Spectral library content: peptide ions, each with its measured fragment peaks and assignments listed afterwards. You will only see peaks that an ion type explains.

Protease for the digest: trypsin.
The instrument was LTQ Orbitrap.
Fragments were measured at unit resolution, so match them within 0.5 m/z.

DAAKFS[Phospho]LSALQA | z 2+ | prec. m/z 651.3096
331.16/0.109 <y_3>
384.21/0.394 <y_4-H2O>
489.36/0.190 <y_5>
493.86/0.376 <b_10-H3PO4++>
533.32/0.183 <b_5>
542.87/0.315 <b_10++>
557.88/1.000 <b_11-H3PO4++>
715.25/0.390 <b_7-H3PO4>
813.32/0.336 <b_7>
916.32/0.232 <y_8>
971.26/0.312 <b_9>
1044.70/0.261 <y_9>
1084.68/0.876 <b_10>
Probability: 0.99

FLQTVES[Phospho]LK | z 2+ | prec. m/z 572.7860
233.11/0.103 <a_2>
260.23/0.042 <y_2>
261.21/0.115 <b_2>
389.18/0.102 <b_3>
427.34/0.120 <y_3>
433.96/0.134 <y_7-H2O++>
442.96/0.234 <y_7++>
458.23/0.062 <y_4-H3PO4>
499.33/0.065 <y_8++>
556.39/0.078 <y_4>
563.90/1.000 <prec-H2O++>
589.35/0.086 <b_5>
655.40/0.078 <y_5>
658.25/0.120 <y_6-H3PO4>
700.44/0.052 <b_6-H2O>
718.38/0.127 <b_6>
756.38/0.419 <y_6>
757.56/0.083 <y_6 isotope>
786.48/0.110 <y_7-H3PO4>
884.42/0.135 <y_7>
Probability: 0.99

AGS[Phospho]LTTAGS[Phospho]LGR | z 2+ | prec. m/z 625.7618
311.39/0.126 <b_4-H3PO4>
345.46/0.103 <y_3>
412.28/0.376 <b_5-H3PO4>
471.32/0.759 <y_5-H3PO4>
472.20/0.096 <y_5-H3PO4 isotope>
495.18/0.189 <y_4-NH3>
510.30/0.111 <b_5>
513.41/0.281 <b_6-H3PO4>
542.34/0.161 <y_6-H3PO4>
569.34/0.108 <y_5>
584.26/0.150 <b_7-H3PO4>
616.90/1.000 <prec-H2O++>
640.24/0.274 <y_6>
643.43/0.319 <y_7-H3PO4>
741.28/0.329 <y_7>
744.60/0.328 <y_8-H3PO4>
842.47/0.676 <y_8>
857.48/0.187 <y_9-H3PO4>
921.18/0.088 <b_10-H3PO4>
955.51/0.201 <y_9>
1024.32/0.075 <y_10-H3PO4>
Probability: 0.99

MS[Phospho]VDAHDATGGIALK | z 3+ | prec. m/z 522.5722
299.09/0.385 <b_2>
299.98/0.911 <b_3-H3PO4>
312.41/0.225 <b_6-H3PO4++>
415.12/0.275 <b_4-H3PO4>
513.19/1.000 <b_4>
527.46/0.688 <y_11++>
558.41/0.264 <y_6>
634.80/0.577 <y_13++>
659.47/0.560 <y_7>
661.63/0.220 <b_14-H3PO4++>
668.77/0.821 <y_14-H3PO4++>
730.48/0.345 <y_8>
845.46/0.507 <y_9>
Probability: 0.99